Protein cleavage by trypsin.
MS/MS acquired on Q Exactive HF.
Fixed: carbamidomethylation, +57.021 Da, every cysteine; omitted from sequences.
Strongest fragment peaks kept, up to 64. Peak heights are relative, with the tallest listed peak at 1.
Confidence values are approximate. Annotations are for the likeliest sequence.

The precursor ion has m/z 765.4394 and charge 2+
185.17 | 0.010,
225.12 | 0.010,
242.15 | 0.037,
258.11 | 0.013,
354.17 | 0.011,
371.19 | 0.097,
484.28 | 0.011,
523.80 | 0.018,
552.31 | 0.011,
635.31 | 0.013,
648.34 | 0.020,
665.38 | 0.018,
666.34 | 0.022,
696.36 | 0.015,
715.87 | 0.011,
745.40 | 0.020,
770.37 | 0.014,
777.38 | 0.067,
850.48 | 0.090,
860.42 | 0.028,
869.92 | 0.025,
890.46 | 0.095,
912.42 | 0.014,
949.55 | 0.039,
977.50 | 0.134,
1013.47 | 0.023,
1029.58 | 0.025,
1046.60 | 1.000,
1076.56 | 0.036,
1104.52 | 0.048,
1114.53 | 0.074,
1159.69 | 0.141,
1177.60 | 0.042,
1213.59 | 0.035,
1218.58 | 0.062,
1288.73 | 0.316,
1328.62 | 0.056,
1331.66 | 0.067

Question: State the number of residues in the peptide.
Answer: It contains 13 residues.

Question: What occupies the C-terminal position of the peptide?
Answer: Arginine, i.e. R.

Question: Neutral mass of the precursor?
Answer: (m/z − 1.00728) × 2 = 1528.864 Da.

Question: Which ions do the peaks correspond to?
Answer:
* 225.12 = b2-NH3
* 242.15 = b2
* 258.11 = internal QE
* 354.17 = b3-NH3
* 371.19 = b3
* 484.28 = b4
* 523.80 = y9^2
* 850.48 = y7
* 949.55 = y8
* 1029.58 = y9-NH3
* 1046.60 = y9
* 1159.69 = y10
* 1288.73 = y11

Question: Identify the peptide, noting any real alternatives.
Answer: IQELPVGQLTYLR
ID confidence: 99%

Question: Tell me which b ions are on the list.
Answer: b2, b3 and b4.